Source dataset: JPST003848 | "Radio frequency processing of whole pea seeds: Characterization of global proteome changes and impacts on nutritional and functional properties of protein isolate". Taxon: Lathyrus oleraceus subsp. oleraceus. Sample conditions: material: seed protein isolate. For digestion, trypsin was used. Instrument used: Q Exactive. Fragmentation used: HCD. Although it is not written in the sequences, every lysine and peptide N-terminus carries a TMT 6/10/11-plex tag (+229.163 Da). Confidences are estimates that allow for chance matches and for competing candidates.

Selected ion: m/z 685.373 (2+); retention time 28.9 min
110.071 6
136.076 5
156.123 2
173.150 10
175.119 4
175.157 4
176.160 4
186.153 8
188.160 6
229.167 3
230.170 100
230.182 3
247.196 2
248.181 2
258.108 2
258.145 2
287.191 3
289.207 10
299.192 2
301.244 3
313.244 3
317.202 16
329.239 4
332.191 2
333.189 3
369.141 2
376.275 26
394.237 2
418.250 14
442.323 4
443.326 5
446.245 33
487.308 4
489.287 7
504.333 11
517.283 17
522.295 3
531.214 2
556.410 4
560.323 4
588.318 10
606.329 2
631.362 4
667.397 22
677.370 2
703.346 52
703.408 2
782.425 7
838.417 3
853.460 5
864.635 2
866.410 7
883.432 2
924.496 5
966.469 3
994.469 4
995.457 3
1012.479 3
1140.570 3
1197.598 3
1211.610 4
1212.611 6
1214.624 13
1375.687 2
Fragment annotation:
y1	376.28
y2	504.33
y3	667.40
y4	782.43
y5	853.46
y6	924.50
b1	317.20
b2	446.25
b3	517.28
b4	588.32
b5	703.35
b6	866.41
b7	994.47
y2-NH3	487.31
a1	289.21
a2	418.25
a3	489.29
a4	560.32
a6	838.42
a7	966.47
internal AAD	258.11
imm(Y)	136.08
tag ion	230.17
Putative IDs:
* SEAADYQK: firm
Share of listed intensity explained: 71%
Cleavages seen: 7 of 7
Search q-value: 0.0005
Observed mass: 1368.731 Da